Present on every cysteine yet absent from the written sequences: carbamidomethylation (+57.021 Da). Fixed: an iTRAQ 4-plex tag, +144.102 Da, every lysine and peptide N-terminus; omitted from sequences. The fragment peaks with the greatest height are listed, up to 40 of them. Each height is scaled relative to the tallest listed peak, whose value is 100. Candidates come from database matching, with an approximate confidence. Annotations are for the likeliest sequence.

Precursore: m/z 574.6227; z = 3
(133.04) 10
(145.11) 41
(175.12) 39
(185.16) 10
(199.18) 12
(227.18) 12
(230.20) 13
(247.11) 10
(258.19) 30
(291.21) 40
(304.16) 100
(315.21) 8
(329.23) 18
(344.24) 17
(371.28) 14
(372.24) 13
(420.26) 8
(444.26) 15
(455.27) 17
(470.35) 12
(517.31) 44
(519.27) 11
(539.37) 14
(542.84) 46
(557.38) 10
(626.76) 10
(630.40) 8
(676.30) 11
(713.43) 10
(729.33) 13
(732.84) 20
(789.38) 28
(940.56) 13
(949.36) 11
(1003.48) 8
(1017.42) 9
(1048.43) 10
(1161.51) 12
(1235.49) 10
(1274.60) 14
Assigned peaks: y1+ +R 175.12, y2+ +E 304.16, y10++ 626.76, y11++ +V 676.30, y12++ +L 732.84, b1+ +L 258.19, b2+ +L 371.28, b3+ +V 470.35, b4+ +S 557.38, y6-NH3+ 729.33, y8-NH3+ 1017.42, y10-NH3+ 1235.49, b4-H2O+ 539.37, a1+ 230.20, C(cam) immonium 133.04, tag ion 145.11
Suggested sequence: LLVSMCQGNRDER
Chance of being right: 99%
Mods: only the fixed ones; Calculated monoisotopic mass: 1720.8471 Da; Precursor error: -0.5 ppm; Explained intensity: 47%; Cleavages seen: 6 of 12; Source protein: Annexin A7 (Anxa7, Q07076); Protein positions: 297-309; Organism: Mus musculus

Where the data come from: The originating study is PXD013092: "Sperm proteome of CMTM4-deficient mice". Origin (species): Mus musculus. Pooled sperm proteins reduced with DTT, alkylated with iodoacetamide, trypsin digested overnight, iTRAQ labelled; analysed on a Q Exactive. Conditions of this sample: material: sperm; itraq mix: Cmtm4 knockout and wild type. Proteins were proteolysed with trypsin. Instrument: Q Exactive.